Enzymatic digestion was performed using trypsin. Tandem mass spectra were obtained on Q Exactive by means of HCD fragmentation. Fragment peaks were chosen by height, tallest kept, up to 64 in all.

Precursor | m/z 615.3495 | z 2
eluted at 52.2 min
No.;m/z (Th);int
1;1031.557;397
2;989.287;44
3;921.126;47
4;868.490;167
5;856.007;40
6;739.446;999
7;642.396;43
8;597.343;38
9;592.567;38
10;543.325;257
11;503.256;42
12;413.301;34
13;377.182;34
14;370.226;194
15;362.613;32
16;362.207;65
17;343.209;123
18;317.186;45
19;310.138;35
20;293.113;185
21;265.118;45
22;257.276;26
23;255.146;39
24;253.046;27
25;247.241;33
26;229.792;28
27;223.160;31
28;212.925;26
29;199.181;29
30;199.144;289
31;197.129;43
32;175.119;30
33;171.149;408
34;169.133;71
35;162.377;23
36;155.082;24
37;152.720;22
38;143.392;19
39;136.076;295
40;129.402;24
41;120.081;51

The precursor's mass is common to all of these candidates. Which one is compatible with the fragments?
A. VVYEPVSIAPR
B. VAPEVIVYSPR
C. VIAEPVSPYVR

Which one? A, VVYEPVSIAPR. Ion matches (b and y): 10 for A, 1 for B and 1 for C.

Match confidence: 99%
Annotated peaks: 136.08 = imm. Y, 169.13 = internal PV-CO, 171.15 = a2, 175.12 = y1, 197.13 = internal PV, 199.14 = b2, 255.15 = y2-NH3, 265.12 = internal YE-CO, 293.11 = internal YE, 343.21 = y3, 362.21 = b3, 370.23 = y7^2, 543.33 = y5, 642.40 = y6, 739.45 = y7, 868.49 = y8, 1031.56 = y9